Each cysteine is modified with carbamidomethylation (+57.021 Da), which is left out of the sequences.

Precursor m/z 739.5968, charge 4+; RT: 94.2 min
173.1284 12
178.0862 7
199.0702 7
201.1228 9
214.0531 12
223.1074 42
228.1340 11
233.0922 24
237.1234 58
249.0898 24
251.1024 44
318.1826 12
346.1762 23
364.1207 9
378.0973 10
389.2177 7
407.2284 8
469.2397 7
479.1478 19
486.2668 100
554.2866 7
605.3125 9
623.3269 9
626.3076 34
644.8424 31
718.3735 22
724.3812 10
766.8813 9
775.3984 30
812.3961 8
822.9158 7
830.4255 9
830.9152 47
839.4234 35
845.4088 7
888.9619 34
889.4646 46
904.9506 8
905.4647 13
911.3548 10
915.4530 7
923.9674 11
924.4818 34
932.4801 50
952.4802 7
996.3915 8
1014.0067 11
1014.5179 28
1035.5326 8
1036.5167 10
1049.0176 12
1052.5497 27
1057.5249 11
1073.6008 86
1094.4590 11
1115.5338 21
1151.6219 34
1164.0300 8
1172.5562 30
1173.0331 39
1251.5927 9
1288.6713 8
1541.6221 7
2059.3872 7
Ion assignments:
mz,ion
173.1284,int(SI-28)
201.1228,int(SI)
223.1074,a2
228.1340,int(VQ)
233.0922,b2-18
249.0898,int(TM(ox))
251.1024,b2
346.1762,b3-18
364.1207,int(TM(ox)D)
378.0973,int(M(ox)DD)
389.2177,y3
469.2397,y4-17
479.1478,int(TM(ox)DD)
486.2668,y4
623.3269,y5
644.8424,y11(2+)
718.3735,y12(2+)
724.3812,y6
766.8813,y13-17(2+)
775.3984,y13(2+)
830.4255,y14-18(2+)
830.9152,y14-17(2+)
839.4234,y14(2+)
888.9619,y15(2+)
889.4646,y15(2+) isotope
911.3548,b8-18
923.9674,y16-17(2+)
924.4818,y8
932.4801,y16(2+)
1014.0067,y17(2+)
1035.5326,y9-17
1049.0176,y18-17(2+)
1052.5497,y9
1057.5249,y18(2+)
1151.6219,y10
1164.0300,y20-17(2+)
1172.5562,y20(2+)
1288.6713,y11
Best hit: YSITM(ox)DDSYSVQNFHVQSLTHPNQK
ID confidence: 99%
PTMs: oxidation on M5
Mass error: +2.6 ppm
Backbone bonds with an ion: 17 of 24
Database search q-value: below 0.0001
Protein match: Uncharacterized protein (B9G79_01850, A0A1Z3N4I8)
Residues: 48-72
Order not fixed by the main ion series: Y1-S2, I3-M5, S18-L19, N23-K25

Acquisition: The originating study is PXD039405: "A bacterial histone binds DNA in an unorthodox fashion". Experimental condition: organism: Bdellovibrio bacteriovorus; material: cells; extract: whole cell extract; method: Q Exactive, HCD, 120 min gradient. Enzyme used for proteolysis: trypsin. Precursors were fragmented using HCD.